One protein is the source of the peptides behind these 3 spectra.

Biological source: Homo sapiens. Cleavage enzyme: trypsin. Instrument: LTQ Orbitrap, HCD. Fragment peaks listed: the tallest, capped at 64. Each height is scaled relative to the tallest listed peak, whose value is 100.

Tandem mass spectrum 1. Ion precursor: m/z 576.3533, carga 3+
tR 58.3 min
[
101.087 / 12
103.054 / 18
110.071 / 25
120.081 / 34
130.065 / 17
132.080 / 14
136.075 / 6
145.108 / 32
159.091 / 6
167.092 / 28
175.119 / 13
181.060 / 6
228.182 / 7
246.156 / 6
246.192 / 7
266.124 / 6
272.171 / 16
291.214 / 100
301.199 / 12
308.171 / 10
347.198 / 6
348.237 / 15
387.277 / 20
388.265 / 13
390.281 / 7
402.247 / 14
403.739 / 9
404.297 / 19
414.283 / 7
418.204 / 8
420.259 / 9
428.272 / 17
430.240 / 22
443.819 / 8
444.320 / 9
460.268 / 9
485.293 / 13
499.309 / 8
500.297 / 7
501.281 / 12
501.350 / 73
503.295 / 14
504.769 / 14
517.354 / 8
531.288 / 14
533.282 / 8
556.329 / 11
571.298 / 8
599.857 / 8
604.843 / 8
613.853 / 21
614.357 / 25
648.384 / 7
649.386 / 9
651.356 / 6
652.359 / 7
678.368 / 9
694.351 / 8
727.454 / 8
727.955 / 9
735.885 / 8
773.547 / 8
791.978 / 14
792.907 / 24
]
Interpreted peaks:
- y1, 291.214
- y2, 404.297
- y3, 501.350
- y4, 773.547
- y4²⁺, 387.277
- y5²⁺, 443.819
- y6²⁺, 517.354
- y10²⁺, 727.454
- b3, 418.204
- b4, 531.288
- b5, 694.351
- b8²⁺, 613.853
- b8-H2O²⁺, 604.843
- a1, 246.156
- a4, 503.295
- immonium F, 120.081
- immonium Y, 136.075
- cleaved tag, 145.108
- b8²⁺+i, 614.357
- y10²⁺+i, 727.955
Peptide candidates: {"[+144.1021]-Q[+0.9840]SGLYFIK[+144.1021]PLK[+144.1021]": "high, 99%"}

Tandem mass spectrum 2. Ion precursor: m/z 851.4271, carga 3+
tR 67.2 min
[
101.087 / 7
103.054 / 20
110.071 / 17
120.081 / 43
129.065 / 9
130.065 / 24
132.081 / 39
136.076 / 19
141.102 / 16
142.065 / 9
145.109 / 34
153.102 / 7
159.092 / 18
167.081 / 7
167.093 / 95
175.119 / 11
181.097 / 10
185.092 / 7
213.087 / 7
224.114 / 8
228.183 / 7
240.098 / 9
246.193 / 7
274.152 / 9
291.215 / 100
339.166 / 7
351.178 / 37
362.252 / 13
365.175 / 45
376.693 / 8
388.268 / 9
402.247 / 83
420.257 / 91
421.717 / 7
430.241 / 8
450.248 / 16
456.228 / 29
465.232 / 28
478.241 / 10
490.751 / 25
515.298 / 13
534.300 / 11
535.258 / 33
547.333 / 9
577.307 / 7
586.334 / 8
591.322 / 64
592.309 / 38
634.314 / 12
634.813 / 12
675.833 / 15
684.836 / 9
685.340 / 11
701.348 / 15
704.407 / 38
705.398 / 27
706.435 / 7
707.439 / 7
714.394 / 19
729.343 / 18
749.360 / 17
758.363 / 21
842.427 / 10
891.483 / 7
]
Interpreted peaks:
- y1, 291.215
- y2, 420.257
- y3, 534.300
- y4, 591.322
- y5, 704.407
- b1, 274.152
- b3, 478.241
- b4, 535.258
- b5, 729.343
- b5²⁺, 365.175
- b6, 842.427
- b6²⁺, 421.717
- b7²⁺, 465.232
- b13²⁺, 758.363
- y2-H2O, 402.247
- b7-H2O²⁺, 456.228
- b13-H2O²⁺, 749.360
- a3, 450.248
- a5, 701.348
- int(SP-H2O), 167.081
- int(SP), 185.092
- immonium H, 110.071
- immonium F, 120.081
- immonium W, 159.092
- cleaved tag, 145.109
Peptide candidates: {"[+144.1021]-EGFGH[+57.0215]LSPTGTTEFWLGNEK[+144.1021]": "fairly high, 90%"}

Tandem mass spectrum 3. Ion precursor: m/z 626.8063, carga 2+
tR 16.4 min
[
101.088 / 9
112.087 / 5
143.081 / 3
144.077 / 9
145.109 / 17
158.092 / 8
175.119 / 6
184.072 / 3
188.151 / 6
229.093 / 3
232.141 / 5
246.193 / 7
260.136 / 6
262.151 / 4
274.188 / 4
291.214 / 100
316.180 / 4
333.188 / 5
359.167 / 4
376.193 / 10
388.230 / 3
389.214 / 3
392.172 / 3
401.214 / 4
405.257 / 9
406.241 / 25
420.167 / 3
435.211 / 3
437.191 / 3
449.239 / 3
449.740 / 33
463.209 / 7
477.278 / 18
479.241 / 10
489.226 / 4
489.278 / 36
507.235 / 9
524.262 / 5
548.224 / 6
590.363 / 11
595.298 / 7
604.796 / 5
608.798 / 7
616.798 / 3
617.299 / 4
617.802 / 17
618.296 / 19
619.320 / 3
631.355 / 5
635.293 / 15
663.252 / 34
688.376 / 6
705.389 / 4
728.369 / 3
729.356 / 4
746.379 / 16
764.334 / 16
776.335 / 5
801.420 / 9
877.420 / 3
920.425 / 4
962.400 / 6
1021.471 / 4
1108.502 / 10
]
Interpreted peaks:
- y1, 291.214
- y2, 406.241
- y3, 477.278
- y4, 590.363
- y5, 705.389
- b1, 260.136
- b2, 420.167
- b3, 548.224
- b4, 663.252
- b5, 776.335
- b7, 962.400
- y1-NH3, 274.188
- y2-H2O, 388.230
- y2-NH3, 389.214
- a1, 232.141
- a2, 392.172
- precursor-H2O²⁺, 617.802
- precursor-NH3²⁺, 618.296
- cleaved tag, 145.109
Peptide candidates: {"[+144.1021]-DC[+57.0215]QDIAN[+0.9840]K[+144.1021]": "high, 99%"}

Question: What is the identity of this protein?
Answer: Fibrinogen gamma chain (FGG, P02679).

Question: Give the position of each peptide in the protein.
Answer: DCQDIANK (178-185), QSGLYFIKPLK (189-199), EGFGHLSPTGTTEFWLGNEK (239-258).

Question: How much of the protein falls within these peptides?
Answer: covered=39; length=453 residues; coverage=9%